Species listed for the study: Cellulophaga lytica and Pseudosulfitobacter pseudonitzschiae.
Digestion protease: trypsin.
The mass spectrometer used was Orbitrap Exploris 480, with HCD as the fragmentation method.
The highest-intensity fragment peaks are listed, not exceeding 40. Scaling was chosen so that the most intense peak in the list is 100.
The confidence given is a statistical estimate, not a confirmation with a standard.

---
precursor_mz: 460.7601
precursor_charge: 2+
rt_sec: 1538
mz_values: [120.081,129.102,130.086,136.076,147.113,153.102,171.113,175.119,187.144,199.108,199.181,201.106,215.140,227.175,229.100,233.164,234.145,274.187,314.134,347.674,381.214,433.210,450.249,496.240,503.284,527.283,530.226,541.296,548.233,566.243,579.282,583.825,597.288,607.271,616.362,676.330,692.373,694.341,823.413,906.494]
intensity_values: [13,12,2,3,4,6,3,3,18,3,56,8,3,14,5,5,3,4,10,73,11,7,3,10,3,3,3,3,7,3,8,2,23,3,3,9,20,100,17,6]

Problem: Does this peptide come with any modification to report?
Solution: Negative.

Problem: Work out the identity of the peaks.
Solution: 120.081 is F immonium, 129.102 is y1-H2O, 130.086 is y1-NH3, 147.113 is y1, 171.113 is internal-PT-CO, 199.108 is internal-PT, 199.181 is a2, 227.175 is b2, 234.145 is y2, 314.134 is internal-PTD, 347.674 is y6^2, 381.214 is y3, 496.240 is y4, 548.233 is internal-PTDFS, 579.282 is y5-H2O, 597.288 is y5, 676.330 is y6-H2O, 694.341 is y6

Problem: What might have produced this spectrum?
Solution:
  LLPTDFSK 0.99

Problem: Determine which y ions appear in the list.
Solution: y1, y2, y3, y4, y5 and y6.

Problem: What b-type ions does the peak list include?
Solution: b2.

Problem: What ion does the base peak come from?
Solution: Assignment for m/z 694.341: y6, i.e. the last 6 residues (PTDFSK), charge 1+.